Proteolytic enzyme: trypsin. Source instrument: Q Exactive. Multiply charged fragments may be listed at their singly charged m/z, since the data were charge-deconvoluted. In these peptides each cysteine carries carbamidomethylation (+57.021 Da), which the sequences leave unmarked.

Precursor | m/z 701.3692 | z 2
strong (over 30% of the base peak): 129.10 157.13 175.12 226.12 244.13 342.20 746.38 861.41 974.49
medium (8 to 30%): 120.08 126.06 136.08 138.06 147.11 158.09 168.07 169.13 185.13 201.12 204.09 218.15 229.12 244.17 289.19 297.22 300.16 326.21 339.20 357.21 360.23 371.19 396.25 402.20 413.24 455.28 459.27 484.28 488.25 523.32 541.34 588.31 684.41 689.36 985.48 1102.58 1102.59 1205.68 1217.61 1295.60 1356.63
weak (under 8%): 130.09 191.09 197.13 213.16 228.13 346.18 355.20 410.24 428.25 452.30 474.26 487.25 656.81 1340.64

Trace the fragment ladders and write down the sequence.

The precursor's neutral mass is 1400.724 Da, given m/z 701.3692 and charge 2+.

y ladder from the C-terminus, baseline water + proton = 19.018:
y1 175.12: +156.10 = R
y3 346.18: +171.06 = a gap that may be G + N (this step gives no order)
y4 459.27: +113.09 = L/I
y5 588.31: +129.04 = E
y6 689.36: +101.05 = T
y7 746.38: +57.02 = G
y8 861.41: +115.03 = D
y9 974.49: +113.08 = L/I
y10 1102.59: +128.10 = K
y11 1217.61: +115.02 = D
MH+ exceeds the last y ion by 184.12, corresponding to a gap that may be A + L/I (this step gives no order)

b ladder, read from the N-terminal end, beginning with a proton (1.007):
b2 185.13: +184.12 = a gap that may be A + L/I (this step gives no order)
b3 300.16: +115.03 = D
b4 428.25: +128.09 = K
b5 541.34: +113.09 = L/I

These steps get as far as <184.12>DKLDGTEL<171.06>R, leaving the gaps open. L stands for leucine or isoleucine, which have the same mass.

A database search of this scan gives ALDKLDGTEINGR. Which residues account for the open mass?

184.12: AL, 184.121 by calculation
171.06: NG, 171.064 by calculation
Its calculated mass is 1400.726 Da, and the precursor gives 1400.724.

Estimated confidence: high, 99%
Labelled peaks: 175.12 is y1; 346.18 is y3; 459.27 is y4; 588.31 is y5; 689.36 is y6; 746.38 is y7; 861.41 is y8; 974.49 is y9; 1102.59 is y10; 1217.61 is y11; 185.13 is b2; 300.16 is b3; 428.25 is b4; 541.34 is b5; 158.09 is y1-NH3; 410.24 is b4-H2O; 523.32 is b5-H2O; 157.13 is a2; 201.12 is int(LD-CO); 228.13 is int(IN); 229.12 is int(LD); 244.13 is int(DK); 357.21 is int(LDK)